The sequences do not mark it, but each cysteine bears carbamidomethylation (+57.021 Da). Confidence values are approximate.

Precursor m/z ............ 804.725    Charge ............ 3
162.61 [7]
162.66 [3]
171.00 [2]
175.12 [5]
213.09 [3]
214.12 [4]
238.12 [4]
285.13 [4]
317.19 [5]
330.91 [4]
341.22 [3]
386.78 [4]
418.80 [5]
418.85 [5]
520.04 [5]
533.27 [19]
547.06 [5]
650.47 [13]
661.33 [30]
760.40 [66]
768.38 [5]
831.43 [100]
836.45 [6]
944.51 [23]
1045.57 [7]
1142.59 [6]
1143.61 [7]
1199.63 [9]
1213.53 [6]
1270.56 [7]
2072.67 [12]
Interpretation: GGVGEYKMGGNYGPTIAVQSEAAR (prob. 0.90)
PTMs: none
Molecular formula: C103H162N30O35S
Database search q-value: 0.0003
Source protein: Branched-chain-amino-acid aminotransferase (LOC113046709, A0A6P6JWF9)
Precursor neutral mass: 2411.153 Da
Peak assignments:
175.12,y1
214.12,b3
317.19,y3
533.27,y5
661.33,y6
760.40,y7
831.43,y8
944.51,y9
1045.57,y10
1199.63,y12
1213.53,b12
1270.56,b13

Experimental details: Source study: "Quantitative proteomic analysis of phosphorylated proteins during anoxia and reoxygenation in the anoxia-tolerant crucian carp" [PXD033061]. Taxonomy: Carassius carassius. Sample details: material: brain; extract: phosphopeptides (TiO2 enrichment). Proteins were cut into peptides with trypsin. Mass spectrometer used: Q Exactive.